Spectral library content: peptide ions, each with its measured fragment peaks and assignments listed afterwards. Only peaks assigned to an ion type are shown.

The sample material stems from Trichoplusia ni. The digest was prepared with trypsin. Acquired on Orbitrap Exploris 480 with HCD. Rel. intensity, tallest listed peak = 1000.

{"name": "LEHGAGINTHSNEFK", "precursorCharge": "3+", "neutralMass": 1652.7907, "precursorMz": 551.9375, "peaks": [[120.081, 730, "imm F"], [129.102, 812, "y1-H2O"], [130.086, 552, "y1-NH3"], [147.113, 755, "y1"], [167.093, 64, "internal HG-CO"], [186.087, 91, "internal GAG"], [195.087, 313, "internal HG"], [202.082, 73, "internal SN"], [215.139, 499, "a2"], [221.103, 125, "internal TH-H2O"], [239.113, 100, "internal TH"], [243.133, 198, "b2"], [249.098, 180, "internal EH-H2O"], [266.124, 103, "internal HGA"], [267.108, 245, "internal EH"], [276.171, 91, "y2-H2O"], [294.181, 812, "y2"], [323.146, 84, "internal HGAG"], [331.125, 155, "internal SNE"], [362.182, 138, "b3-H2O"], [380.193, 376, "b3"], [381.180, 226, "y6^2"], [405.215, 59, "y3-H2O"], [431.706, 89, "y7^2"], [468.183, 117, "internal HSNE"], [471.228, 1000, "y13^3"], [488.728, 146, "y8^2"], [514.239, 72, "y14^3"], [514.575, 97, "y14^3 isotope"], [515.757, 57, "b10^2"], [537.269, 193, "y4"], [545.934, 65, "p-H2O^3"], [550.272, 165, "b11-H2O^2"], [559.273, 79, "b11^2"], [565.272, 311, "b6"], [573.780, 166, "y10^2"], [607.289, 79, "b12-H2O^2"], [609.299, 74, "y11^2"], [616.297, 129, "b12^2"], [624.299, 771, "y5"], [628.804, 92, "y12-H2O^2"], [629.305, 106, "y12-H2O^2 isotope"], [637.810, 482, "y12^2"], [650.362, 67, "a7"], [671.808, 62, "b13-H2O^2"], [672.310, 65, "b13-H2O^2 isotope"], [678.358, 174, "b7"], [680.816, 228, "b13^2"], [697.333, 69, "y13-H2O^2"], [697.830, 97, "y13-NH3^2"], [706.335, 316, "y13^2"], [743.346, 76, "y6-H2O"], [761.358, 471, "y6"], [792.400, 130, "b8"], [862.405, 220, "y7"], [875.434, 102, "b9-H2O"], [893.445, 91, "b9"], [958.434, 68, "y8-H2O"], [959.420, 69, "y8-NH3"], [976.448, 294, "y8"], [1146.548, 92, "y10"], [1217.596, 73, "y11"], [1274.611, 140, "y12"]]}
Assignment confidence: 99%

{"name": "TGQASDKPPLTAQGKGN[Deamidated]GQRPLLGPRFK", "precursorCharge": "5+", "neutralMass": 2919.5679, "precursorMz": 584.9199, "peaks": [[129.102, 562, "y1-H2O"], [131.081, 199, "a2"], [147.112, 34, "y1"], [159.076, 308, "b2"], [259.139, 49, "a3"], [269.124, 37, "b3-H2O"], [287.135, 203, "b3"], [313.151, 48, "internal SDK-H2O"], [331.161, 50, "internal SDK"], [358.174, 54, "b4"], [523.639, 43, "y14^3"], [581.319, 36, "p-H2O^5"], [581.518, 51, "p-NH3^5"], [581.719, 51, "p-NH3^5 isotope"], [581.917, 38, "p-NH3^5 2nd isotope"], [609.011, 81, "y17^3"], [609.346, 107, "y17^3 isotope"], [634.882, 386, "y11^2"], [642.693, 281, "y18^3"], [680.387, 96, "y19^3"], [692.394, 77, "y12^2"], [712.739, 338, "y20^3"], [713.073, 562, "y20^3 isotope"], [720.906, 283, "y13^2"], [745.090, 1000, "y21^3"], [787.789, 59, "y22^3"], [813.465, 251, "y15^2"], [855.141, 55, "y24^3"], [868.984, 50, "y16-NH3^2"], [877.495, 74, "y16^2"], [878.821, 42, "y25^3"], [913.010, 74, "y17^2"], [927.576, 45, "y8"], [963.535, 48, "y18^2"]]}
Assignment confidence: 99%